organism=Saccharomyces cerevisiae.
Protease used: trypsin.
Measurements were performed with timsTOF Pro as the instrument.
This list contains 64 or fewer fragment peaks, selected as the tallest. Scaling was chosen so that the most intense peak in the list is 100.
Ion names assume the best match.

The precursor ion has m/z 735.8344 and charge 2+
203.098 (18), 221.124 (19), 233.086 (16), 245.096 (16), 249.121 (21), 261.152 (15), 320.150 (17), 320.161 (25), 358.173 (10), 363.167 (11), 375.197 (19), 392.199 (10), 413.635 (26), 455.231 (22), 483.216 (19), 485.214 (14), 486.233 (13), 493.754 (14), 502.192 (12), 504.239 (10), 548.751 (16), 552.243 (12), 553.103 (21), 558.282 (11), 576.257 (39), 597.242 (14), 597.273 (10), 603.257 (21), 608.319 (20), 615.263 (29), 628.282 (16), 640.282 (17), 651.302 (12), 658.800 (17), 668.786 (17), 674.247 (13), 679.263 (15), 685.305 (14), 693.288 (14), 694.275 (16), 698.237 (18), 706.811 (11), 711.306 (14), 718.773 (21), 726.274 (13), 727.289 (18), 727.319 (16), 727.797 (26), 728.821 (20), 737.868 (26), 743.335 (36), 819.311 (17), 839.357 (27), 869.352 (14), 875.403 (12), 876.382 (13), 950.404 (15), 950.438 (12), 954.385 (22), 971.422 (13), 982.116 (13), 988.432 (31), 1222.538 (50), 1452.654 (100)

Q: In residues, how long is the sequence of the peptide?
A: 12 amino acid residues.

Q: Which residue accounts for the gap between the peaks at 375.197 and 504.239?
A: The two peaks differ by 129.042; this matches glutamate (E), residue mass 129.043.

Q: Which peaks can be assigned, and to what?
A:
| m/z | ion |
|---|---|
| 1222.54 | y10 |
| 576.26 | y9++ |
| 743.34 | y6-NH3 |
| 988.43 | y8 |
| 615.26 | y5-NH3 |
| 839.36 | b7 |
| 320.16 | b3 |
| 603.26 | y10-NH3++ |
| 249.12 | b2 |
| 375.20 | y3 |
| 483.22 | b4 |
| 221.12 | a2 |
| 694.28 | b6-NH3 |
| 727.32 | p-NH3++ |
| 261.15 | y2 |
| 950.40 | b8-NH3 |
| 693.29 | b6-H2O |
| 711.31 | b6 |
| 685.31 | y11++ |
| 971.42 | y8-NH3 |
| 486.23 | y4-H2O |
| 597.27 | b5 |
| 358.17 | y3-NH3 |
| 504.24 | y4 |

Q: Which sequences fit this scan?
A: TFAYNNQQENNK
Est. probability: 0.99